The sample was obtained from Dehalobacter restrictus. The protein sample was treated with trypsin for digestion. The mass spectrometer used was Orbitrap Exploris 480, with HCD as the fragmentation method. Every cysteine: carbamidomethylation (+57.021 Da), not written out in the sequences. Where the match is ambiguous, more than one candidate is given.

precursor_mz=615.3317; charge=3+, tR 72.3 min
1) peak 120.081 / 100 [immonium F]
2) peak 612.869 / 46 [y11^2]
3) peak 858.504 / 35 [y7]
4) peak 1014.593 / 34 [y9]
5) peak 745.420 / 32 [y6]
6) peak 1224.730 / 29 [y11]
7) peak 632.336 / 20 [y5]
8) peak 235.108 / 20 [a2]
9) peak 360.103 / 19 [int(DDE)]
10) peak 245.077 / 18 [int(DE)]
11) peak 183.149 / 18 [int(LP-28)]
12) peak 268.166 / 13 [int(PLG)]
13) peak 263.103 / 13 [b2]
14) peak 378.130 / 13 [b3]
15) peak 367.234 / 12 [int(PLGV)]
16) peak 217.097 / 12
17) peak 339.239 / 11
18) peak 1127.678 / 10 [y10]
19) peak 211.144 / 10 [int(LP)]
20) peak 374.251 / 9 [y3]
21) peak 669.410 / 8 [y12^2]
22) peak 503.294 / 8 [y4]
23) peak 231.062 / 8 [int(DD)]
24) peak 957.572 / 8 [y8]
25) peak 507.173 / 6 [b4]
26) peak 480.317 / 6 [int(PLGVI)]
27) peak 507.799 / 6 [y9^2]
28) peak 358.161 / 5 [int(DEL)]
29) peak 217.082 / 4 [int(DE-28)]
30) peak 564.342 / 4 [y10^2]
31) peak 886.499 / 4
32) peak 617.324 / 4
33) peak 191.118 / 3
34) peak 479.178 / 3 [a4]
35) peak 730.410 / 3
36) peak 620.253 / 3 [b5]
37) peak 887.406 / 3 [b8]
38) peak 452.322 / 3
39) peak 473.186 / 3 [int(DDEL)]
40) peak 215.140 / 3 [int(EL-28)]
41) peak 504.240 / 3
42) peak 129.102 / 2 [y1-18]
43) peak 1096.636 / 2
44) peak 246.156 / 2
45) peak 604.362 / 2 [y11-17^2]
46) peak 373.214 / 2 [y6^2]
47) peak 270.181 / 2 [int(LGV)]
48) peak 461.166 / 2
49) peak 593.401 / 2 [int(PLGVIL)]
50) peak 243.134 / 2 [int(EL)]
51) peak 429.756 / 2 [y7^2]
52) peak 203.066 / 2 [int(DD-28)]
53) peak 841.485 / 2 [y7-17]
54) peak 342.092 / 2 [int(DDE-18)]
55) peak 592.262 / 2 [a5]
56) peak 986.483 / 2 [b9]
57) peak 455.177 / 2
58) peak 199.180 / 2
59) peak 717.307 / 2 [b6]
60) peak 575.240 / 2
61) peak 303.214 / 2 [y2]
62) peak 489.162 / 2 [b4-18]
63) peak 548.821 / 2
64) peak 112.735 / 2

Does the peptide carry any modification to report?
The answer is no.

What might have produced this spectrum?
FDDELPLGVILEEARK [99%]

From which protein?
MBL fold metallo-hydrolase (GQ588_04805, A0A857DI53), residues 178 to 193.